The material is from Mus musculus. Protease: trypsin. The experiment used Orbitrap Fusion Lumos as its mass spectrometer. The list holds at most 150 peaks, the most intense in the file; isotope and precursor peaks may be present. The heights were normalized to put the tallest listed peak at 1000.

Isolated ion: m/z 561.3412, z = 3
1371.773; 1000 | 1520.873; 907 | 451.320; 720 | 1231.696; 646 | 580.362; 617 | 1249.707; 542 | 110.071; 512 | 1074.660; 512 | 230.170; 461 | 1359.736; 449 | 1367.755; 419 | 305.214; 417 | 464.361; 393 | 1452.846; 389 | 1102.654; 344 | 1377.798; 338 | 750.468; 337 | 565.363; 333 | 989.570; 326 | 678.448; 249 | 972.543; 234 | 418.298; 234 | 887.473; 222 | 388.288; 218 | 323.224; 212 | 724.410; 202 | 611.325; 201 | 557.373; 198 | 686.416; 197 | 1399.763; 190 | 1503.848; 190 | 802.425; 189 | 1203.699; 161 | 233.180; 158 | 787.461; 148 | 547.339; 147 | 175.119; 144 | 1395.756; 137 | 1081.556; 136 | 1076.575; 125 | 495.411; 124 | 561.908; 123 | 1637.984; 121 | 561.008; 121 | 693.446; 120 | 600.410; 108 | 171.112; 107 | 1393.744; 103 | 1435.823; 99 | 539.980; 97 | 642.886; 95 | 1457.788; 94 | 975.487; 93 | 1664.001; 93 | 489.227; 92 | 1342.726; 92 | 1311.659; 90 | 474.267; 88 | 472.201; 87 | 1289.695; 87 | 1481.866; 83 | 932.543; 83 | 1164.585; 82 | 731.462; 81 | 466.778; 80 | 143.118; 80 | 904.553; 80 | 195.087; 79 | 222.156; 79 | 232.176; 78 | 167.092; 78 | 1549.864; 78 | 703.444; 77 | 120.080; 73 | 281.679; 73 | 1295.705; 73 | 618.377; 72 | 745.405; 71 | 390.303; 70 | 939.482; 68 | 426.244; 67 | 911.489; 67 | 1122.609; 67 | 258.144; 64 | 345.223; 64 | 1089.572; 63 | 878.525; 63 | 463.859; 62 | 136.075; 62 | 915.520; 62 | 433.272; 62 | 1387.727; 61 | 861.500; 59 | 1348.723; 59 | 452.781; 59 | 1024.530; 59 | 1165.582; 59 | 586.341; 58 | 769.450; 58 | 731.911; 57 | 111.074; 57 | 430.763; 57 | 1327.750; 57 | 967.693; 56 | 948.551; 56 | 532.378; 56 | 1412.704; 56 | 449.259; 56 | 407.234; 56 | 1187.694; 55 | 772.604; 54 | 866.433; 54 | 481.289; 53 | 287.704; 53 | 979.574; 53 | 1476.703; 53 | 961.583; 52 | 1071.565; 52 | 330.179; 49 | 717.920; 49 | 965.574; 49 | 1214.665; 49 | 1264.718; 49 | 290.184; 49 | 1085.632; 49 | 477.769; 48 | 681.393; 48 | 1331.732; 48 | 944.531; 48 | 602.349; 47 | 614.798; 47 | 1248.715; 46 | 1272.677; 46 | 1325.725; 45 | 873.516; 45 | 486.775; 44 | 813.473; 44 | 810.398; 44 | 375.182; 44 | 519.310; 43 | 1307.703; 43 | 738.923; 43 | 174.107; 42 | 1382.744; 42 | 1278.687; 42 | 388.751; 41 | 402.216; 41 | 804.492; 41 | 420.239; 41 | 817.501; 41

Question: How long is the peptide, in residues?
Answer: Its length is 9 residues.

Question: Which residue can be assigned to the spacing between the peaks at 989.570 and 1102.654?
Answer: Measured gap 113.084 versus residue mass 113.084: a match to leucine or isoleucine (L/I).

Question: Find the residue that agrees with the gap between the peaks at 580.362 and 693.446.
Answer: Gap: 113.084 | Match: leucine or isoleucine (L/I) | Residue mass: 113.084

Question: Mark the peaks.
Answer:
ion	m/z
y1 +K(tmtpro)	451.32
y2 +E	580.36
y3 +I	693.45
y4 +G	750.47
y5 +Q	878.53
y6 +T	979.57
y8 +RE	1264.72
b1 +(tmtpro)-L	418.30
b2++ +R	287.70
b3 +E	703.44
b4 +T	804.49
b5 +Q	932.54
b5++	466.78
b6 +G	989.57
b7 +I	1102.65
b8 +E	1231.70
y2-H2O++	281.68
y5-NH3	861.50
y5-H2O++	430.76
y6-H2O++	481.29
b2-NH3	557.37
b3-NH3	686.42
b4-NH3	787.46
b5-NH3	915.52
b6-NH3	972.54
b6-NH3++	486.78
b7-NH3	1085.63
b8-NH3	1214.67
a1	390.30
a5	904.55
a7	1074.66
a8	1203.70
cleaved tag	305.21

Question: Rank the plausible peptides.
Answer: {"(tmtpro)-LRETQGIEK(tmtpro)": "near certain"}

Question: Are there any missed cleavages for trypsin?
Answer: 1, namely after R2.

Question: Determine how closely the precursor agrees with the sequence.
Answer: The deviation from the calculated m/z of 561.3413 is -0.1 ppm.

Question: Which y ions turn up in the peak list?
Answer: y1, y2, y3, y4, y5, y6 and y8.

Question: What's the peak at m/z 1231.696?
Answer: m/z 1231.696 is due to b8, that is, the first 8 residues (LRETQGIE), charge 1+.